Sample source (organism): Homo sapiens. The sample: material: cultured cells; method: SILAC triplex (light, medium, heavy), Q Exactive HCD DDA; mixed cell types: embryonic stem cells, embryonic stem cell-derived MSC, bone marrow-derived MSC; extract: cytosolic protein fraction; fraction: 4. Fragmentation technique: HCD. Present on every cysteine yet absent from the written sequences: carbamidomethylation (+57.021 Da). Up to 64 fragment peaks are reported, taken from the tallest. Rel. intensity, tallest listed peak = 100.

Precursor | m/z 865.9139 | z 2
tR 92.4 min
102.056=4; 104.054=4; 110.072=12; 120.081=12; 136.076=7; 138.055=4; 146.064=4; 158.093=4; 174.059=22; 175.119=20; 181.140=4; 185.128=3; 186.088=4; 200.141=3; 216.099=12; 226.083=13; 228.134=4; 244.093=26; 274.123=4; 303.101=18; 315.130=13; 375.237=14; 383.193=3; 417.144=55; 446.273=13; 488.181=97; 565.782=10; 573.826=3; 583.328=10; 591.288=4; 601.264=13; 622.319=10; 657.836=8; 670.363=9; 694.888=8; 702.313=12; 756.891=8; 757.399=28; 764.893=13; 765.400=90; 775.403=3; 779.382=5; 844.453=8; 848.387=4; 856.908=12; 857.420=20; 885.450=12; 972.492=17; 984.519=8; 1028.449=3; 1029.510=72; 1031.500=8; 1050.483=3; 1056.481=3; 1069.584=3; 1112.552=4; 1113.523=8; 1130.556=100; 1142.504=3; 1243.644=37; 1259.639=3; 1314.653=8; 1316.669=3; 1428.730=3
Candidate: [+42.0106]-MENALTGSQSSHASLR (almost certain)
Molecular formula: C69H115N23O27S
Theoretical neutral mass: 1729.8053 Da
Share of listed intensity explained: 75%
Backbone bonds with an ion: 14 of 15
Protein: STARD3 N-terminal-like protein (STARD3NL, O95772)
Location: 8-23
Taxon: Homo sapiens
Fragment ions: 102.056 -> imm. E, 104.054 -> imm. M, 110.072 -> imm. H, 146.064 -> a_1+, 158.093 -> y_1-NH3+, 174.059 -> b_1+, 175.119 -> y_1+, 185.128 -> internal AL, 186.088 -> internal NA, 216.099 -> internal SQ, 226.083 -> internal EN-H2O, 244.093 -> internal EN, 303.101 -> b_2+, 315.130 -> internal ENA, 375.237 -> y_3+, 417.144 -> b_3+, 446.273 -> y_4+, 488.181 -> b_4+, 565.782 -> y_11++, 583.328 -> y_5+, 601.264 -> b_5+, 622.319 -> y_12++, 657.836 -> y_13++, 670.363 -> y_6+, 702.313 -> b_6+, 757.399 -> y_7+, 779.382 -> y_15++, 856.908 -> precursor-H2O++, 885.450 -> y_8+, 972.492 -> y_9+, 1029.510 -> y_10+, 1112.552 -> y_11-H2O+, 1113.523 -> y_11-NH3+, 1130.556 -> y_11+, 1243.644 -> y_12+, 1314.653 -> y_13+, 1428.730 -> y_14+